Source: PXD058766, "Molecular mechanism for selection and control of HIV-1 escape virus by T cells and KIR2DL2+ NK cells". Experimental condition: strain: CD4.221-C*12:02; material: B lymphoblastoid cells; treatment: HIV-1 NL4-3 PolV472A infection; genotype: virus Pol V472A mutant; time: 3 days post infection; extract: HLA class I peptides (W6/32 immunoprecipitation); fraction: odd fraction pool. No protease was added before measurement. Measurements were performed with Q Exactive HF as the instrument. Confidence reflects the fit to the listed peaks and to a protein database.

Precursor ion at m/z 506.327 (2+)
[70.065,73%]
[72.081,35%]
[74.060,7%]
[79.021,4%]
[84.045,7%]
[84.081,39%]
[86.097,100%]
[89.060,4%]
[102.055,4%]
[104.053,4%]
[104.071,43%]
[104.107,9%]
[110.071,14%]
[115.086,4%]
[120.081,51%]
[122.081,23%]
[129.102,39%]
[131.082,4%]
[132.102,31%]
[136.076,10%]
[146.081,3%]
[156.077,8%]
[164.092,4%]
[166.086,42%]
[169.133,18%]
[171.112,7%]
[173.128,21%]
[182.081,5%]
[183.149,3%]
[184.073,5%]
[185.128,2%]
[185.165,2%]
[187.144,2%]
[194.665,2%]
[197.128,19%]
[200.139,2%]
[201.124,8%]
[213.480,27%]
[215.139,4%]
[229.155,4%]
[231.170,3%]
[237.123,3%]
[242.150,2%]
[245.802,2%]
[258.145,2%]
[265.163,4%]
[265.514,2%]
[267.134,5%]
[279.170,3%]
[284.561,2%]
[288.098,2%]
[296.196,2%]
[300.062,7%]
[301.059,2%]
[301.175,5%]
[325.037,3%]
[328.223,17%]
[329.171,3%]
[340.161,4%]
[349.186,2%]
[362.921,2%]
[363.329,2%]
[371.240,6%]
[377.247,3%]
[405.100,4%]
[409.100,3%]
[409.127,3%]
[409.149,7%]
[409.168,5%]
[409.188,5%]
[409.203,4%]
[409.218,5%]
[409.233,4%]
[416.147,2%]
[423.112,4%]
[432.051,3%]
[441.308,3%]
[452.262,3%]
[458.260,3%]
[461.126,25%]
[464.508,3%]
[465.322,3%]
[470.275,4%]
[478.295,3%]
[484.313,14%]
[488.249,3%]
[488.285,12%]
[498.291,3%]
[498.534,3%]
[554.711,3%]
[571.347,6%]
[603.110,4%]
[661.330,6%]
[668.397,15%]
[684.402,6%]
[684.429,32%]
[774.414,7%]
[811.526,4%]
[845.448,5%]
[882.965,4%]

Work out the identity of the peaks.
132.102: y1 +L
231.170: y2 +V
328.223: y3 +P
441.308: y4 +L
811.526: y7 +KEL
201.124: b2 +TV
458.260: b4 +KE
571.347: b5 +L
684.429: b6 +L
74.060: a1
173.128: a2
484.313: int. KELL
70.065: Imm-P
72.081: Imm-V
84.045: Imm-E-H2O
84.081: Imm-K-NH3
86.097: Imm-L/I
102.055: Imm-E

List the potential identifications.
TVKELLPVL
ID confidence: high

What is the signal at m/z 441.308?
The m/z 441.308 peak is y4, meaning the last 4 residues (LPVL), charge 1+.

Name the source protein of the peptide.
Vinculin (VCL, P18206, Homo sapiens), residues 197 to 205.

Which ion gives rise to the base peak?
The peak at m/z 86.097 is assigned to Imm-L/I, which represents the immonium ion of leucine or isoleucine.